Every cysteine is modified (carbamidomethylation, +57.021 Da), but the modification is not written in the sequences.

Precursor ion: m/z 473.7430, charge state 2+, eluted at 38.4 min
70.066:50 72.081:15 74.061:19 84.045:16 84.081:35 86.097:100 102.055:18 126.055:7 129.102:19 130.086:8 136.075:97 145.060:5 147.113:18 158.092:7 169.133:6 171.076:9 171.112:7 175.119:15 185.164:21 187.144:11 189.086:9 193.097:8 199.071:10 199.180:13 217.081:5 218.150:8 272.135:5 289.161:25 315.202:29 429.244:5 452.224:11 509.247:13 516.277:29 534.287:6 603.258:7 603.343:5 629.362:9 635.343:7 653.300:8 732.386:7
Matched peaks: 70.066 (imm. P), 74.061 (imm. T), 84.045 (imm. E-H2O), 84.081 (imm. K-NH3), 86.097 (imm. L/I), 102.055 (a(1)), 129.102 (y(1)-H2O), 130.086 (y(1)-NH3), 147.113 (y(1)), 189.086 (a(2)), 199.071 (b(2)-H2O), 217.081 (b(2)), 218.150 (y(2)), 315.202 (y(3)), 429.244 (y(4)), 516.277 (y(5)), 629.362 (y(6))
Candidate sequences:
1) ESTLSNPAK: 0.90
PTMs: none; Elemental formula: C39H67N11O16; Calculated monoisotopic mass: 945.4767 Da; Backbone bonds with an ion: 7 of 8; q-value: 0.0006; Measured neutral mass: 945.471 Da; Order not shown by the fragments: E1-S2
Further peaks fit a co-eluting peptide: KEESEYGSGYGGR, charge 3, m/z 473.54; its peaks: 175.119 (y(1)), 289.161 (y(3)), 452.224 (y(4)), 509.247 (y(5)), 603.258 (b(5)), 653.300 (y(7))

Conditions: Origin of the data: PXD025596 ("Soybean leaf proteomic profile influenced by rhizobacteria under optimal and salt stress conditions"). The material is from Glycine max. Soybean seeds were inoculated with the rhizobacteria Rhizobium sp. SL42, Hydrogenophaga sp. SL48, or both, with or without Bradyrhizobium japonicum, and grown under optimal or 150 mM NaCl conditions. Leaf proteomes were compared between inoculated and control plants to study growth promotion and salt stress responses. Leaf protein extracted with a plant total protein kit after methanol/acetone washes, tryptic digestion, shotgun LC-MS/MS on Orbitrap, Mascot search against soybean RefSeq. Conditions of this sample: material: leaf; setting: growth chamber, vermiculite; time: 28 days after planting. Digested with trypsin. Data acquired on Q Exactive HF.